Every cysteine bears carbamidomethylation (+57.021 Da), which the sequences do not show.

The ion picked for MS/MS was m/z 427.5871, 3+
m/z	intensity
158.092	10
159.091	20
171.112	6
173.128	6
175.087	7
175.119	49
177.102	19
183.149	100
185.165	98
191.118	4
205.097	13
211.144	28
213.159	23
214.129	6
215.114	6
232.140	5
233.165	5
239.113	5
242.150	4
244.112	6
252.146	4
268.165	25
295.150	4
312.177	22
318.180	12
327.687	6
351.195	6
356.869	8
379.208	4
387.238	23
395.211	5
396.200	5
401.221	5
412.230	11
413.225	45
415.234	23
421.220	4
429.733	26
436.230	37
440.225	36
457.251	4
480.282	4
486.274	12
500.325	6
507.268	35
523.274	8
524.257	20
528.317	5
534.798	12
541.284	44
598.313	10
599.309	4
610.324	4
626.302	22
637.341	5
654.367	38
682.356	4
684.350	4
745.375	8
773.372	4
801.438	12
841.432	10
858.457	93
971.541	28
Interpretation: LVPLGFLQTHR (secure, 99%)
Mods: none
Chemical formula: C60H97N17O14
Precursor mass error: -0.5 ppm
Matched intensity: 74%
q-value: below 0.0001
Source protein: Carbon monoxide dehydrogenase operon C protein (coxC, Q5LQT6)
Species: Ruegeria pomeroyi
Order not fixed by the main ion series: L1-V2
Interpreted peaks: 158.09 = y1-NH3, 171.11 = int. LG, 175.12 = y1, 177.10 = int. GF-CO, 183.15 = int. PL-CO, 185.17 = a2, 205.10 = int. GF, 211.14 = int. PL, 213.16 = b2, 239.11 = int. TH, 242.15 = int. LQ, 268.17 = int. PLG, 295.15 = y2-NH3, 312.18 = y2, 318.18 = int. LGF, 327.69 = y5(2+), 356.87 = y9(3+), 395.21 = y3-H2O, 396.20 = y3-NH3, 401.22 = y6(2+), 413.23 = y3, 415.23 = int. PLGF, 421.22 = y7-NH3(2+), 429.73 = y7(2+), 486.27 = y8(2+), 523.27 = y4-H2O, 524.26 = y4-NH3, 528.32 = int. PLGFL, 534.80 = y9(2+), 541.28 = y4, 637.34 = y5-NH3, 654.37 = y5, 801.44 = y6, 841.43 = y7-NH3, 858.46 = y7, 971.54 = y8
Another precursor seems to contribute: RGPEWFAGFGR, charge 3, m/z 427.22; its peaks: 214.13 = b2, 232.14 = y2, 379.21 = y3, 436.23 = y4, 440.23 = b4, 507.27 = y5, 626.30 = b5, 773.37 = b6

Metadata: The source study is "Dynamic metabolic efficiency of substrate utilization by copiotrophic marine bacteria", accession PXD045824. The study covers Alteromonas macleodii and Ruegeria pomeroyi DSS-3. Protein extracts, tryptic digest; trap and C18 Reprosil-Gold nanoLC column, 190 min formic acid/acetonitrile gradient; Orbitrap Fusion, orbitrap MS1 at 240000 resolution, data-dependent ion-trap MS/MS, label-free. enzyme=trypsin. Acquisition instrument: Orbitrap Fusion.